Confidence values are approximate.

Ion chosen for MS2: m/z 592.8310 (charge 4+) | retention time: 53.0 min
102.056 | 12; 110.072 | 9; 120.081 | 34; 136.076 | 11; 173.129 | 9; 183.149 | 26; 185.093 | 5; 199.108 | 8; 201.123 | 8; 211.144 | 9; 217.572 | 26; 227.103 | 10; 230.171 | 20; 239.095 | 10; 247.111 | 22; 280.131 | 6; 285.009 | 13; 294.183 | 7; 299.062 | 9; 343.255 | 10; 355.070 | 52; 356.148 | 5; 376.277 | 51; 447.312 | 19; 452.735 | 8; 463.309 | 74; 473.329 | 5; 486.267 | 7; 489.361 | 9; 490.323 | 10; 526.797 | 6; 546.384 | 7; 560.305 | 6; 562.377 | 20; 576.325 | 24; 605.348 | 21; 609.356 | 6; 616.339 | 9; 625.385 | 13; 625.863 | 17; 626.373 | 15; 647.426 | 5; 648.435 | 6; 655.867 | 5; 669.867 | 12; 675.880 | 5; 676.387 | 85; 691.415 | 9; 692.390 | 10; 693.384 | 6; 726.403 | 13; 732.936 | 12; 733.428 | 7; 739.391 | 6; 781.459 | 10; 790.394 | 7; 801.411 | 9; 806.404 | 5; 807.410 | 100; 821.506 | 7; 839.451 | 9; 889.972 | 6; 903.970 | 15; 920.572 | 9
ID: (tmt)-LFDSDPITVVLPEEVSK(tmt), carrying a sodium ion in place of a proton (+21.982 Da) at an undetermined site
Match confidence: fairly high, 90%
Next best: none close
Observed mass: 2367.295 Da
Peak annotations:
m/z 807.410: b5
m/z 676.387: y10^2+
m/z 463.309: y2
m/z 376.277: y1
m/z 120.081: imm(F)
m/z 183.149: internal PI-CO
m/z 576.325: y8^2+
m/z 605.348: b3
m/z 230.171: cleaved tag
m/z 562.377: y3
m/z 625.863: y9^2+
m/z 732.936: y11^2+
m/z 102.056: imm(E)
m/z 490.323: b2
m/z 343.255: b1
m/z 781.459: y12^2+
m/z 691.415: y4
m/z 173.129: internal TV-CO
m/z 211.144: internal PI
m/z 201.123: internal TV
m/z 526.797: y7^2+

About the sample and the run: Taxonomy: Rattus norvegicus. Recorded for this sample: material: adenohypophysis; multiplexed conditions: negative control and GnRH (gonadorelin) treated. Protease for the digest: trypsin. Spectra were recorded on Q Exactive HF using HCD fragmentation.